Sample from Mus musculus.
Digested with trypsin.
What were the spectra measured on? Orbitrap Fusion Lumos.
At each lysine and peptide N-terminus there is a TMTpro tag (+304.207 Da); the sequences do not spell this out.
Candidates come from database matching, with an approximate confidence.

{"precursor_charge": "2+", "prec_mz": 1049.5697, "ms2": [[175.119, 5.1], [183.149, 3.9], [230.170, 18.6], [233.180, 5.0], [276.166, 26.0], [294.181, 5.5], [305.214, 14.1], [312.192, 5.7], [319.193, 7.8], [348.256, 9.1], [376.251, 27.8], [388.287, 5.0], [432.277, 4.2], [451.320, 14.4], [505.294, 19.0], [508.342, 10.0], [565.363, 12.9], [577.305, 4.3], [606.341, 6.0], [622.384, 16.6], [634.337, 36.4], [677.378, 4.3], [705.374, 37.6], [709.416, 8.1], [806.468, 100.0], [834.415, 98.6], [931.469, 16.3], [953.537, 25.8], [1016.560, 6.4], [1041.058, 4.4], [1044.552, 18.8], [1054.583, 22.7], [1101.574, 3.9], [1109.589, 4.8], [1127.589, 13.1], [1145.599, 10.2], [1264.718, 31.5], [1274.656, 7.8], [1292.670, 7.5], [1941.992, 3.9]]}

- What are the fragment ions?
  int(PIT-H2O) = 294.181 | intact tag = 305.214 | int(PIT) = 312.192 | a1 = 348.256 | b1 = 376.251 | y1 = 451.320 | b2 = 505.294 | y2 = 508.342 | y3 = 565.363 | a3 = 606.341 | y4 = 622.384 | b3 = 634.337 | a4 = 677.378 | b4 = 705.374 | y5 = 709.416 | y6 = 806.468 | b5 = 834.415 | b6 = 931.469 | y7 = 953.537 | a7 = 1016.560 | precursor-NH3^2 = 1041.058 | b7 = 1044.552 | y8 = 1054.583 | b8-H2O = 1127.589 | b8 = 1145.599 | y10 = 1264.718 | b9-H2O = 1274.656 | b9 = 1292.670

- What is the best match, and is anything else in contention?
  {"AEEAEPITFPSGGGK": "99%"}

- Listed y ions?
  y1, y2, y3, y4, y5, y6, y7, y8 and y10.